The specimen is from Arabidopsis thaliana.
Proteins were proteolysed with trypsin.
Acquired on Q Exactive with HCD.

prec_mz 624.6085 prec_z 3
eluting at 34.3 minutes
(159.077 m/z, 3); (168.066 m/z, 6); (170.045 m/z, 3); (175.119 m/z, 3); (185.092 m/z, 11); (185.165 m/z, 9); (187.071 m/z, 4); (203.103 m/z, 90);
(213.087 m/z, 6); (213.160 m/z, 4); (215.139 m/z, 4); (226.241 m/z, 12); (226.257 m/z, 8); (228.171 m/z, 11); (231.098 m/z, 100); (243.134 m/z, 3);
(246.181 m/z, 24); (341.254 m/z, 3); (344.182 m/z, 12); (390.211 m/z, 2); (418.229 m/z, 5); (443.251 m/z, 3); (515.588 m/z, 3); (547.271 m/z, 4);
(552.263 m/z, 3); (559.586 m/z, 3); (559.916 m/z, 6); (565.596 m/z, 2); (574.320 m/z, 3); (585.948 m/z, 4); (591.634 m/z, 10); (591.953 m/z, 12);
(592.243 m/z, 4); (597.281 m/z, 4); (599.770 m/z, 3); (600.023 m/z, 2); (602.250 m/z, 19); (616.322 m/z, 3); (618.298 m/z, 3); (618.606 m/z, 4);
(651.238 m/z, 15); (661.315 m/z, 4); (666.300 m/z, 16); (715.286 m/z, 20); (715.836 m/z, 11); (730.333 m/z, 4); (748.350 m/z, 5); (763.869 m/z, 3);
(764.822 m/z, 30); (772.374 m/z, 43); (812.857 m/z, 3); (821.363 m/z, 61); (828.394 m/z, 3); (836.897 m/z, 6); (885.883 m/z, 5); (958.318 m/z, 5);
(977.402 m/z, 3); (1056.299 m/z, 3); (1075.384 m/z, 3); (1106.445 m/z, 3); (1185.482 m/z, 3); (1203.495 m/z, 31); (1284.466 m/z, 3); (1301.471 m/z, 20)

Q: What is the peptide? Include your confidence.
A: TEIVKPES(ph)C(cam)SNEGDVK
Chance of being right: 0.90
Runners-up: TEIVKPESC(cam)S(ph)NEGDVK (prob. 0.10)
These differ only in where the modification sits.

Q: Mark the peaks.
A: [(159.08, "internal EG-CO"), (185.17, "internal IV-CO"), (187.07, "internal EG"), (203.10, "a2"), (213.09, "b2-H2O"), (213.16, "internal IV"), (215.14, "internal EI-CO"), (228.17, "y2-H2O"), (231.10, "b2"), (243.13, "internal EI"), (246.18, "y2"), (341.25, "internal IVK"), (344.18, "b3"), (418.23, "y4"), (443.25, "b4"), (547.27, "y5"), (591.95, "p-H3PO4^3+"), (602.25, "y11-H3PO4^2+"), (618.61, "p-H2O^3+"), (651.24, "y11^2+"), (661.32, "y6"), (666.30, "y12-H3PO4^2+"), (715.29, "y12^2+"), (715.84, "y13-H3PO4^2+"), (730.33, "y7-H2O"), (748.35, "y7"), (764.82, "y13^2+"), (772.37, "y14-H3PO4^2+"), (812.86, "y14-NH3^2+"), (821.36, "y14^2+"), (836.90, "y15-H3PO4^2+"), (885.88, "y15^2+"), (977.40, "y9-H3PO4"), (1075.38, "y9"), (1203.50, "y11-H3PO4"), (1301.47, "y11")]